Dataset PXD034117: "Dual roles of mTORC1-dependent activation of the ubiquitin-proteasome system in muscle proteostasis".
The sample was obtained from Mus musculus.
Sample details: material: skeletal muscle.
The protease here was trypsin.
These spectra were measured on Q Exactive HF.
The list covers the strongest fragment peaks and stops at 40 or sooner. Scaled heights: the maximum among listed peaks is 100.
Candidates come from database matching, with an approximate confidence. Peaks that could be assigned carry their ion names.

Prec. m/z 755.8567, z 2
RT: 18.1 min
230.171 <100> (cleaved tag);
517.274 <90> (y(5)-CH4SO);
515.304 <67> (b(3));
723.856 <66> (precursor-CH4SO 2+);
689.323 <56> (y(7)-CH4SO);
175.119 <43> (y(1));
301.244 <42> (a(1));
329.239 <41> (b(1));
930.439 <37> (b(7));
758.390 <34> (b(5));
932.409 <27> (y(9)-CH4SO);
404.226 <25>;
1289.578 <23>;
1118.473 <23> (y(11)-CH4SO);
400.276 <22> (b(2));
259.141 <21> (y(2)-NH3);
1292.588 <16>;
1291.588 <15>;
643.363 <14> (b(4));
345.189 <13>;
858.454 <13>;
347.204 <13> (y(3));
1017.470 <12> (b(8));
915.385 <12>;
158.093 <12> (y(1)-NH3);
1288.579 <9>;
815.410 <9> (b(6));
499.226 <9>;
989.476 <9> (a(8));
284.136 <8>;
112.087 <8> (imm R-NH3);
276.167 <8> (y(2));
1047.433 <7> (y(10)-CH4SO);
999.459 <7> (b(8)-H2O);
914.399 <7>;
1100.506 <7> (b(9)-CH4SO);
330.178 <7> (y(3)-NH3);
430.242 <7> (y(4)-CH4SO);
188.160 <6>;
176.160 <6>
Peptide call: (tmt)-VADQDGDSM(ox)ATR
Reliability: 99%
Mods: a TMT 6/10/11-plex tag on the N-terminus and oxidation on M9
Bond coverage: 11 of 11
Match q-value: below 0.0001
Source protein: Reticulocalbin-3 (Rcn3, Q8BH97)
Position in protein: 174-185
Observed mass: 1509.699 Da